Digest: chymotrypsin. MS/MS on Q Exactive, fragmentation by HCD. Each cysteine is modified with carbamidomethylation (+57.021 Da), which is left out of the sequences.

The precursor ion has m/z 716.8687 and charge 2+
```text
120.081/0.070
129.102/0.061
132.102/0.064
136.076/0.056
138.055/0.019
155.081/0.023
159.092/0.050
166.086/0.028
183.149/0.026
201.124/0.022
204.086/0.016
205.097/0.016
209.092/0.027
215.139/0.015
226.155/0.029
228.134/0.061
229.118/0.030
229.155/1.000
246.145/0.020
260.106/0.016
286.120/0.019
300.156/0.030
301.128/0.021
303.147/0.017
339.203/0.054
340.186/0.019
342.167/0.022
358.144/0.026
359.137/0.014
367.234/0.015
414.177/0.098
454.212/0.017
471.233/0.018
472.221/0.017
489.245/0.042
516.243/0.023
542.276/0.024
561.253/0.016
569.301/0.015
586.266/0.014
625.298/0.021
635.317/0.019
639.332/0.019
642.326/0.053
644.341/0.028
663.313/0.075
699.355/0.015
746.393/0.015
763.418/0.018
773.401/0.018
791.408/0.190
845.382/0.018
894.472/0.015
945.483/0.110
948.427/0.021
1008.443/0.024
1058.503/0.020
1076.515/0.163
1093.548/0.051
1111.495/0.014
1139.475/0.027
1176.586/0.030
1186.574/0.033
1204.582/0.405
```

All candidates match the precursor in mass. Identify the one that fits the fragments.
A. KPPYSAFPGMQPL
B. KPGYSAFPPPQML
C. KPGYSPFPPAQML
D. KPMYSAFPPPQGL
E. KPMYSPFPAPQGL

Answer: A
How many b and y ions does each candidate match? 9 for A, 3 for B, 2 for C, 2 for D and 2 for E.

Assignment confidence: 99%
Peak identities:
m/z 132.102: y1
m/z 229.155: y2
m/z 642.326: y6
m/z 226.155: b2
m/z 644.341: b6
m/z 791.408: b7
m/z 945.483: b9
m/z 1076.515: b10
m/z 1204.582: b11
m/z 339.203: y3-H2O
m/z 340.186: y3-NH3
m/z 625.298: y6-NH3
m/z 773.401: b7-H2O
m/z 1058.503: b10-H2O
m/z 1186.574: b11-H2O
m/z 763.418: a7
m/z 1176.586: a11
m/z 155.081: internal-PG
m/z 260.106: internal-MQ
m/z 286.120: internal-PGM
m/z 414.177: internal-PGMQ
m/z 516.243: internal-PPYSA
m/z 663.313: internal-PPYSAF
m/z 120.081: immonium F
m/z 136.076: immonium Y